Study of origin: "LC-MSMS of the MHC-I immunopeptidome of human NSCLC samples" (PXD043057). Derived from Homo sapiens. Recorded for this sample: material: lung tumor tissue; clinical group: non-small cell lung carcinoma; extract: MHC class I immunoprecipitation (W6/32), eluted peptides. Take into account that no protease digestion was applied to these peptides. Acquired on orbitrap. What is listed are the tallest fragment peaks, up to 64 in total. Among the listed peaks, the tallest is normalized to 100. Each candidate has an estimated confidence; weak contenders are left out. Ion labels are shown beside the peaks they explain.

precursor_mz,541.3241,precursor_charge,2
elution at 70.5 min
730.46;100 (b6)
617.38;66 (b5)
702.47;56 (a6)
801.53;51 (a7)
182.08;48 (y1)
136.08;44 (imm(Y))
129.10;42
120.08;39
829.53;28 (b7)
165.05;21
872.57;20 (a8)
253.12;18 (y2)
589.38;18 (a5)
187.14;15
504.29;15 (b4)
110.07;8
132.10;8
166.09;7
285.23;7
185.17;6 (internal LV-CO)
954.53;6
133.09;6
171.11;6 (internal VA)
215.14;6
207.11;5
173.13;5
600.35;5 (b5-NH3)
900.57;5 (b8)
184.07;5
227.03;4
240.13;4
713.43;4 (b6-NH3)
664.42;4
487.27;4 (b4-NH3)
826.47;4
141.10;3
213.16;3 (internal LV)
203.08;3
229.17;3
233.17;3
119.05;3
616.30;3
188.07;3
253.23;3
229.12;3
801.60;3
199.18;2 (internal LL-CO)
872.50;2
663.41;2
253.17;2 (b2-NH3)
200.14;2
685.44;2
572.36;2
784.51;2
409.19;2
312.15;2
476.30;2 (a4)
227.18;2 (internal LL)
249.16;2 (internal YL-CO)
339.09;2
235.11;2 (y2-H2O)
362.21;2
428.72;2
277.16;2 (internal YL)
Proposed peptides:
- RLAYLLVAY, 99%
PTMs: none
Molecular formula: C53H84N12O12
Calculated monoisotopic mass: 1080.6332 Da
Error: +0.4 ppm
Explained intensity: 67%
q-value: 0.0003
Protein match: Protein unc-93 homolog B1 (UNC93B1, Q9H1C4)
Position in protein: 374-382
Observed mass: 1080.634 Da